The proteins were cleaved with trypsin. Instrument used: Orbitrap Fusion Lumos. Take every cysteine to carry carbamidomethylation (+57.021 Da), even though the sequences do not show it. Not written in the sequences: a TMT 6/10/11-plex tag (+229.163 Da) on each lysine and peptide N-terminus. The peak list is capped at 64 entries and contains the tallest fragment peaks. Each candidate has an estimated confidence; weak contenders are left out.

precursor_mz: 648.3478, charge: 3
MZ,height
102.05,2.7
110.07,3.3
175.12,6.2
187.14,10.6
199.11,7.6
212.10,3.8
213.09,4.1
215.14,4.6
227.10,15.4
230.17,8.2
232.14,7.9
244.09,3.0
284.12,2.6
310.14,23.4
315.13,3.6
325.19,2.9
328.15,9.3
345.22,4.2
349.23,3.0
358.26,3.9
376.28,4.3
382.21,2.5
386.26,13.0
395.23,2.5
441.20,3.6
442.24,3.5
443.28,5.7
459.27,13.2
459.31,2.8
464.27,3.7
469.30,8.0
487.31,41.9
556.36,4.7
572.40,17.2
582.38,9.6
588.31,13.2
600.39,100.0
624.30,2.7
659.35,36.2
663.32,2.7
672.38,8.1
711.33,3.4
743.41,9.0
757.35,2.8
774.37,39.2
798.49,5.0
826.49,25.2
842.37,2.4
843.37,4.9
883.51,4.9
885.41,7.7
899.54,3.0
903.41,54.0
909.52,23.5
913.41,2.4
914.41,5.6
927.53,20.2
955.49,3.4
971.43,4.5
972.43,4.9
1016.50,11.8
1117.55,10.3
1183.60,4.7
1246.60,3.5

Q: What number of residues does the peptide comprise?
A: Its length is 16 residues.

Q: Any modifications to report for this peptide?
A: No, there is none to report.

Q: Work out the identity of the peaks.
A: y1 +R at 175.12; y2 +G at 232.14; y3 +L at 345.22; y4 +N at 459.27; y5 +E at 588.31; y6 +A at 659.35; y7 +D at 774.37; y8 +E at 903.41; y9 +I at 1016.50; y10 +T at 1117.55; y11 +E at 1246.60; b2 +GV at 386.26; b3 +T at 487.31; b4 +L at 600.39; b6 +PE at 826.49; b7 +T at 927.53; y4-NH3 at 442.24; y7-NH3 at 757.35; y8-H2O at 885.41; y12-H2O^2 at 663.32; b3-H2O at 469.30; b4-H2O at 582.38; b7-H2O at 909.52; a2 at 358.26; a3 at 459.31; a4 at 572.40; a6 at 798.49; a7 at 899.54; int. TL-CO at 187.14; int. PE-CO at 199.11; int. TL at 215.14; int. PE at 227.10; int. EN at 244.09; int. PET-H2O at 310.14; int. AEN at 315.13; int. PET at 328.15; imm. E at 102.05; whole tag at 230.17

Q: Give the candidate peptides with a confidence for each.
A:
1. GVTLPETIEDAENLGR - 99%

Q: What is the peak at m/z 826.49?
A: The ion at m/z 826.49 is b6, corresponding to the first 6 residues (GVTLPE), charge 1+.

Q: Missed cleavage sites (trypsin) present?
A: None present.

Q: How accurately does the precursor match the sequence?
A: Theoretical m/z 648.3476; mass error +0.3 ppm.

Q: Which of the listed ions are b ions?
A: b2, b3, b4, b6 and b7.